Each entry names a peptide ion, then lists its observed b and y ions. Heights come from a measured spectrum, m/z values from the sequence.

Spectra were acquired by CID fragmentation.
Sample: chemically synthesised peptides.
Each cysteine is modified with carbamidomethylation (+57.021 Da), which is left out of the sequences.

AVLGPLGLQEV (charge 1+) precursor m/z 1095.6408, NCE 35
341.218	1	b4
375.187	2	y3
438.271	9	b5
488.271	1	y4
545.293	3	y5
551.355	31	b6
608.377	16	b7
658.377	1	y6
721.461	53	b8
755.430	44	y7
812.451	100	y8
849.519	52	b9
925.535	75	y9
978.562	97	b10
1024.604	1	y10

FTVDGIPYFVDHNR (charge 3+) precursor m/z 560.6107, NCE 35
175.119	1	y1
213.614	1	y3^2+
249.123	9	b2
271.128	1	y4^2+
289.162	1	y2
320.662	1	y5^2+
348.192	1	b3
394.196	1	y6^2+
426.221	1	y3
463.219	3	b4
520.240	1	b5
524.254	17	y8^2+
541.248	2	y4
580.796	2	y9^2+
609.307	11	y10^2+
633.324	1	b6
640.316	1	y5
666.820	23	y11^2+
696.335	1	b12^2+
716.354	100	y12^2+
730.377	1	b7
753.357	1	b13^2+
766.878	11	y13^2+
787.385	1	y6
893.440	1	b8
950.448	1	y7
1040.509	1	b9
1047.501	3	y8
1254.604	1	b11
1332.633	1	y11

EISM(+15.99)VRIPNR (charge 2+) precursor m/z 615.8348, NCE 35
175.119	6	y1
243.134	4	b2
289.162	1	y2
328.204	5	y5^2+
330.166	2	b3
386.215	41	y3
423.231	3	b7^2+
451.255	3	y7^2+
477.201	5	b4
494.771	9	y8^2+
499.299	23	y4
551.313	100	y9^2+
655.400	3	y5
732.371	15	b6
754.468	3	y6
845.455	18	b7
901.504	1	y7
942.508	1	b8
988.536	2	y8
1056.551	20	b9
1101.620	3	y9

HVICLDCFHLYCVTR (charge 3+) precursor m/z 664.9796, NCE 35
237.135	7	b2
268.136	1	y4^2+
276.167	1	y2
349.668	1	y5^2+
350.219	1	b3
375.235	1	y3
406.210	1	y6^2+
474.740	3	y7^2+
510.249	2	b4
523.233	1	b8^2+
535.266	4	y4
548.274	2	y8^2+
591.763	14	b9^2+
623.333	2	b5
628.289	16	y9^2+
648.305	7	b10^2+
685.803	2	y10^2+
698.329	14	y5
729.836	2	b11^2+
738.360	5	b6
742.345	5	y11^2+
809.852	1	b12^2+
811.413	9	y6
822.360	16	y12^2+
859.386	1	b13^2+
878.902	100	y13^2+
898.391	6	b7
909.910	1	b14^2+
928.436	23	y14^2+
948.472	5	y7
1045.459	4	b8
1095.540	1	y8
1182.518	2	b9
1255.571	1	y9
1295.602	1	b10
1370.598	1	y10
1483.682	1	y11

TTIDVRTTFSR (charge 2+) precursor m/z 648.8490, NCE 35
203.103	1	b2
262.151	1	y2
306.161	1	y5^2+
316.187	1	b3
384.212	2	y6^2+
394.219	1	b7^2+
409.219	1	y3
431.214	1	b4
433.746	100	y7^2+
444.743	1	b8^2+
491.259	3	y8^2+
510.267	2	y4
518.277	1	b9^2+
530.282	1	b5
547.801	2	y9^2+
598.325	1	y10^2+
611.315	8	y5
686.383	2	b6
767.416	1	y6
787.431	1	b7
866.484	1	y7
888.479	1	b8
981.511	1	y8
1035.547	1	b9
1094.595	1	y9
1122.579	3	b10
1195.643	1	y10

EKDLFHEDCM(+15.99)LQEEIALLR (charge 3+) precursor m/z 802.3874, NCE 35
258.145	2	b2
288.203	12	y2
317.166	2	b5^2+
373.172	5	b3
401.287	18	y3
422.250	5	y7^2+
472.324	52	y4
486.256	9	b4
486.280	9	y8^2+
507.730	5	b8^2+
585.408	45	y5
616.339	13	y10^2+
633.324	6	b5
661.263	22	b10^2+
696.355	48	y11^2+
714.451	69	y6
717.805	52	b11^2+
770.383	100	b6
781.834	43	b12^2+
818.389	7	y13^2+
843.493	88	y7
846.356	23	b13^2+
886.919	81	y14^2+
899.426	18	b7
910.877	26	b14^2+
960.453	27	y15^2+
967.419	29	b15^2+
971.552	49	y8
1002.938	22	b16^2+
1014.453	18	b8
1016.995	21	y16^2+
1059.479	18	b17^2+
1074.509	47	y17^2+
1084.636	19	y9
1116.022	22	b18^2+
1138.556	12	y18^2+
1174.483	8	b9
1231.672	8	y10
1321.519	6	b10
1391.702	4	y11
1434.603	10	b11
1506.729	2	y12
1635.772	1	y13

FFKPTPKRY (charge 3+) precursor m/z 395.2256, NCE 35
169.595	1	y2^2+
233.642	1	y3^2+
260.650	1	b4^2+
311.173	1	b5^2+
332.692	1	y5^2+
359.700	3	b6^2+
381.219	25	y6^2+
423.747	10	b7^2+
445.266	100	y7^2+
466.277	8	y3
501.798	16	b8^2+
518.801	64	y8^2+
563.330	22	y4
621.340	3	b5
664.378	2	y5
718.392	1	b6
761.430	16	y6
846.487	1	b7
889.525	1	y7
1002.588	1	b8

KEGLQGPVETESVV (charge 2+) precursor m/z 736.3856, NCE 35
217.155	2	y2
258.145	4	b2
304.187	4	y3
315.166	3	b3
405.229	2	b8^2+
428.250	43	b4
433.229	3	y4
520.275	4	b10^2+
534.277	12	y5
556.309	79	b5
584.796	11	b11^2+
613.330	47	b6
628.312	36	b12^2+
663.320	43	y6
677.846	100	b13^2+
710.383	4	b7
762.388	1	y7
809.452	38	b8
859.441	9	y8
916.462	32	y9
938.494	37	b9
1039.542	15	b10
1044.521	13	y10
1157.605	1	y11
1168.584	30	b11
1214.626	4	y12
1255.616	20	b12
1343.669	1	y13
1354.685	2	b13

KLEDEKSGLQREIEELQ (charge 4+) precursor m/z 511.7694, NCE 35
147.076	19	y1
186.118	1	b3^2+
242.186	3	b2
260.160	16	y2
277.480	1	b7^3+
296.487	1	b8^3+
308.153	1	b5^2+
334.182	1	b9^3+
371.229	6	b3
372.200	4	b6^2+
376.868	1	b10^3+
389.203	4	y3
428.902	4	b11^3+
444.227	2	b8^2+
471.916	8	b12^3+
477.260	2	y12^3+
486.256	21	b4
509.611	1	b13^3+
518.246	2	y4
522.770	1	y8^2+
564.798	2	b10^2+
579.312	4	y9^2+
601.630	3	y15^3+
615.298	4	b5
631.330	1	y5
639.325	27	y16^3+
707.370	22	b12^2+
715.386	1	y12^2+
743.393	2	b6
760.372	1	y6
763.912	7	b13^2+
830.425	4	b7
837.421	1	y14^2+
887.447	1	b8
892.955	100	b15^2+
916.473	1	y7
949.497	1	b16^2+
958.484	1	y16^2+
1000.531	1	b9
1044.532	1	y8
1128.589	1	b10
1157.616	1	y9

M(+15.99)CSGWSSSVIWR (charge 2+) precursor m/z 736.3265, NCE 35
308.073	20	b2
361.198	57	y2
374.211	1	y6^2+
395.105	11	b3
452.127	5	b4
474.282	66	y3
539.277	2	y9^2+
573.351	15	y4
638.206	38	b5
660.383	24	y5
725.238	5	b6
747.415	35	y6
812.270	5	b7
834.447	100	y7
899.302	6	b8
998.371	11	b9
1020.526	28	y8
1077.548	46	y9
1111.455	20	b10
1164.580	42	y10
1297.534	9	b11
1324.610	3	y11

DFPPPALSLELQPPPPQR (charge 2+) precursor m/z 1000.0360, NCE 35
303.178	1	y2
360.155	1	b3
400.230	1	y3
457.208	1	b4
497.283	1	y4
531.291	1	y9^2+
554.261	1	b5
594.336	2	y5
625.298	1	b6
631.349	1	y11^2+
687.891	1	y12^2+
691.389	34	y6
723.409	1	y13^2+
738.382	2	b7
771.936	1	y14^2+
819.447	3	y7
820.462	3	y15^2+
825.414	1	b8
868.988	100	y16^2+
932.531	2	y8
938.498	1	b9
942.523	2	y17^2+
1061.574	2	y9
1067.541	1	b10
1174.658	1	y10
1180.625	2	b11
1261.690	4	y11
1308.683	19	b12
1374.774	1	y12
1405.736	1	b13
1445.811	1	y13
1502.789	1	b14
1542.864	1	y14
1599.842	1	b15
1639.917	2	y15
1696.895	1	b16
1736.969	1	y16
1824.953	1	b17

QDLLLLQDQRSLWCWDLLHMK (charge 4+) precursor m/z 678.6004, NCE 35
208.110	1	y3^2+
214.465	1	y5^3+
244.093	4	b2
278.153	8	y2
314.834	1	y7^3+
321.194	3	y5^2+
357.177	7	b3
368.177	1	y8^3+
378.707	3	y6^2+
415.212	10	y3
430.204	1	y9^3+
470.261	5	b4
471.747	11	y7^2+
528.296	17	y4
551.762	11	y8^2+
583.345	5	b5
591.629	51	y13^3+
612.341	10	b10^2+
641.380	21	y5
644.802	15	y9^2+
672.657	6	y15^3+
696.429	6	b6
701.344	5	y10^2+
712.399	4	b12^2+
744.860	5	y11^2+
748.047	100	y17^3+
756.407	25	y6
785.742	41	y18^3+
822.911	6	y12^2+
824.488	16	b7
855.763	9	b20^3+
861.779	15	y20^3+
885.454	6	b14^2+
886.940	16	y13^2+
939.515	4	b8
942.487	23	y7
944.453	34	y14^2+
978.493	1	b15^2+
1036.007	2	b16^2+
1065.025	2	y16^2+
1067.573	1	b9
1102.517	9	y8
1121.567	1	y17^2+
1178.109	1	y18^2+
1217.620	1	b19^2+
1223.674	1	b10
1234.651	1	y19^2+
1288.597	1	y9
1292.164	1	y20^2+
1423.790	1	b12
1488.713	1	y11
1644.814	1	y12

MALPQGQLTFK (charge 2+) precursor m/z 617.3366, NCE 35
203.085	9	b2
294.181	2	y2
316.169	26	b3
347.200	1	y6^2+
395.229	3	y3
411.229	1	y7^2+
413.222	1	b4
459.756	94	y8^2+
508.313	3	y4
516.298	39	y9^2+
541.280	2	b5
551.816	1	y10^2+
598.302	1	b6
636.372	1	y5
693.393	6	y6
726.360	1	b7
821.452	2	y7
839.444	3	b8
918.504	100	y8
940.492	3	b9
1031.588	5	y9
1087.560	2	b10
1102.625	1	y10